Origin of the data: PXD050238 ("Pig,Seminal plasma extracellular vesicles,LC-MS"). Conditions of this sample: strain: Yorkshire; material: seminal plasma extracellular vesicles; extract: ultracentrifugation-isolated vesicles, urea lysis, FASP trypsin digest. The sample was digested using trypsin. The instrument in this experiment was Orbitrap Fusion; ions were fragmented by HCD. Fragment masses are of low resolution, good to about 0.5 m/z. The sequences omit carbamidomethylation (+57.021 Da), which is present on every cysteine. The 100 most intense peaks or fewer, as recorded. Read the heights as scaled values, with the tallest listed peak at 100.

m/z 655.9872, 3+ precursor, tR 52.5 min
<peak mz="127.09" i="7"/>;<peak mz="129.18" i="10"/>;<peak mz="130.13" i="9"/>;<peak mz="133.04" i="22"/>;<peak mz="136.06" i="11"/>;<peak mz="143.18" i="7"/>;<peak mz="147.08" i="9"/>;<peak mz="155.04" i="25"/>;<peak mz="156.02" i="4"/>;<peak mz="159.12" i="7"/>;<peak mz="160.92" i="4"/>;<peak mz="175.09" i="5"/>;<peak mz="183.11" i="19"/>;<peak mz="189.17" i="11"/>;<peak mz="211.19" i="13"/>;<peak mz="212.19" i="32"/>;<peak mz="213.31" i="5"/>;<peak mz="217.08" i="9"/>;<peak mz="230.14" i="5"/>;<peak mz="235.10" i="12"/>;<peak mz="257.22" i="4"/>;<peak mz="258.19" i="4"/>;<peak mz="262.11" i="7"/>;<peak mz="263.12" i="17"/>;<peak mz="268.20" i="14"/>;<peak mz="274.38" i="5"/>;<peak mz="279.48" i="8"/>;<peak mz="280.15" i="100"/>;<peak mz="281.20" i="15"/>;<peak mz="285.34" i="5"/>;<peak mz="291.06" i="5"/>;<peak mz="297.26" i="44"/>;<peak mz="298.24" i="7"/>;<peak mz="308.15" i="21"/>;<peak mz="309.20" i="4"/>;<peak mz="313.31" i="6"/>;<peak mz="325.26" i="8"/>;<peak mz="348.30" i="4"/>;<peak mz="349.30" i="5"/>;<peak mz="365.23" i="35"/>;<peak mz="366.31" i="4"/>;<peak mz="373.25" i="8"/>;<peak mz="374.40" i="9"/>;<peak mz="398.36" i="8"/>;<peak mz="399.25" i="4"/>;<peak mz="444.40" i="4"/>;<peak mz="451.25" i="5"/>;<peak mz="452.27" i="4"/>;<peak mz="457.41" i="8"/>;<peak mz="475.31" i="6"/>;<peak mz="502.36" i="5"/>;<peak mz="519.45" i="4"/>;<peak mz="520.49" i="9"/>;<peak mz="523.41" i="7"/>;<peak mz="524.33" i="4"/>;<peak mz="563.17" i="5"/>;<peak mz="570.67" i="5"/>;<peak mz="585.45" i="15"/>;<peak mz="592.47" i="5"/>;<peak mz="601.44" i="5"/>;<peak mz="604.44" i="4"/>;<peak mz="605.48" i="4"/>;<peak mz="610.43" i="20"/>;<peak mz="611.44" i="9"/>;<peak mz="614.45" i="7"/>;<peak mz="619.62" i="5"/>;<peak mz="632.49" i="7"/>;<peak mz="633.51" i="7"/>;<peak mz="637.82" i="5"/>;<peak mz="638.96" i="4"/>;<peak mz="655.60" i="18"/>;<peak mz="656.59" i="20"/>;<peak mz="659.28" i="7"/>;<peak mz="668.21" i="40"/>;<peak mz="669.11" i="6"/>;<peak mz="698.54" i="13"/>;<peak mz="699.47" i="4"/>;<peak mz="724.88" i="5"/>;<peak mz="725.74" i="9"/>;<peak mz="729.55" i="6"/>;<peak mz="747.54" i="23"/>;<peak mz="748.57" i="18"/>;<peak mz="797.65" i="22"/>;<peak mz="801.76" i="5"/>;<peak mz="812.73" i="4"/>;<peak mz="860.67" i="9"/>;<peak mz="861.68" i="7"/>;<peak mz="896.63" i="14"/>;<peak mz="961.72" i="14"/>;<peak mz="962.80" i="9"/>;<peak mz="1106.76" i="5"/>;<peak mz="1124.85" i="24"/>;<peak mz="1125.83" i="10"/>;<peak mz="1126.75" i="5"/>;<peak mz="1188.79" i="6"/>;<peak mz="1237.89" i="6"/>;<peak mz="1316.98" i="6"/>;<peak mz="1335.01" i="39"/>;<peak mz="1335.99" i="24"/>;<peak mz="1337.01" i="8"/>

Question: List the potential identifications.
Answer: {"CFGPGLPLYTLHSSSSDK": "99%"}

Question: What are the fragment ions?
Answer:
136.06,imm Y
147.08,y(1)
280.15,a(2)
308.15,b(2)
349.30,y(3)
365.23,b(3)
366.31,b(3) M+1
374.40,y(7)++
444.40,b(4)-H2O
519.45,b(5)
523.41,y(5)
563.17,y(10)++
592.47,y(6)-H2O
610.43,y(6)
611.44,y(6) M+1
614.45,b(6)-H2O
619.62,y(11)++
632.49,b(6)
668.21,y(12)++
747.54,y(7)
801.76,y(15)++
860.67,y(8)
961.72,y(9)
962.80,y(9) M+1
1106.76,b(10)
1124.85,y(10)
1125.83,y(10) M+1
1237.89,y(11)
1335.01,y(12)
1335.99,y(12) M+1

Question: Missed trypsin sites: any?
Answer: None present.